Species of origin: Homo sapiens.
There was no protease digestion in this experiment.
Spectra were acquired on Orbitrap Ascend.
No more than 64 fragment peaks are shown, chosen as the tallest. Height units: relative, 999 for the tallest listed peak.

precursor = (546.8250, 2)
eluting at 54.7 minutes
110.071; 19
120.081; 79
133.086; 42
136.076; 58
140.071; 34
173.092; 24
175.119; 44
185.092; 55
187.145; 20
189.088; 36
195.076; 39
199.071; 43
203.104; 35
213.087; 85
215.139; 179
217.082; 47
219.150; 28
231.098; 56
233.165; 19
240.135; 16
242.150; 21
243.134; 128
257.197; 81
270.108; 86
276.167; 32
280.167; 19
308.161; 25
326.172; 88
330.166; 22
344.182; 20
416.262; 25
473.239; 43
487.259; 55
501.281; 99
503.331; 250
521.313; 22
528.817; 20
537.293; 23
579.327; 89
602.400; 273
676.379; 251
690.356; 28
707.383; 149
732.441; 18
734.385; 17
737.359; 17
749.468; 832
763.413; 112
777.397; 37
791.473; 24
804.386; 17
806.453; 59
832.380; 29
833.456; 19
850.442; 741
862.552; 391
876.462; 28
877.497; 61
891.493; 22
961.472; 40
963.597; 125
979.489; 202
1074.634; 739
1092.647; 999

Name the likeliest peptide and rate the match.
ETIFVKVTR
Posterior probability: 0.99
Alternative assignments: none in contention

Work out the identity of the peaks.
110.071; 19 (none)
120.081; 79 (immonium F)
133.086; 42 (none)
136.076; 58 (none)
140.071; 34 (none)
173.092; 24 (none)
175.119; 44 (y(1))
185.092; 55 (none)
187.145; 20 (none)
189.088; 36 (none)
195.076; 39 (none)
199.071; 43 (none)
203.104; 35 (a(2))
213.087; 85 (b(2)-H2O)
215.139; 179 (none)
217.082; 47 (none)
219.150; 28 (none)
231.098; 56 (b(2))
233.165; 19 (none)
240.135; 16 (none)
242.150; 21 (none)
243.134; 128 (none)
257.197; 81 (none)
270.108; 86 (none)
276.167; 32 (y(2))
280.167; 19 (none)
308.161; 25 (none)
326.172; 88 (b(3)-H2O)
330.166; 22 (none)
344.182; 20 (b(3))
416.262; 25 (none)
473.239; 43 (b(4)-H2O)
487.259; 55 (none)
501.281; 99 (none)
503.331; 250 (y(4))
521.313; 22 (none)
528.817; 20 (none)
537.293; 23 (none)
579.327; 89 (none)
602.400; 273 (y(5))
676.379; 251 (none)
690.356; 28 (none)
707.383; 149 (none)
732.441; 18 (y(6)-NH3)
734.385; 17 (none)
737.359; 17 (none)
749.468; 832 (y(6))
763.413; 112 (none)
777.397; 37 (none)
791.473; 24 (none)
804.386; 17 (none)
806.453; 59 (none)
832.380; 29 (none)
833.456; 19 (none)
850.442; 741 (none)
862.552; 391 (y(7))
876.462; 28 (none)
877.497; 61 (none)
891.493; 22 (none)
961.472; 40 (none)
963.597; 125 (y(8))
979.489; 202 (none)
1074.634; 739 (none)
1092.647; 999 (prec)
Looks chimeric with: DTAVQYAIGR/2 at m/z 547.29, with b(2) 217.08, y(4) 416.26, y(5) 579.33, y(6) 707.38, y(7) 806.45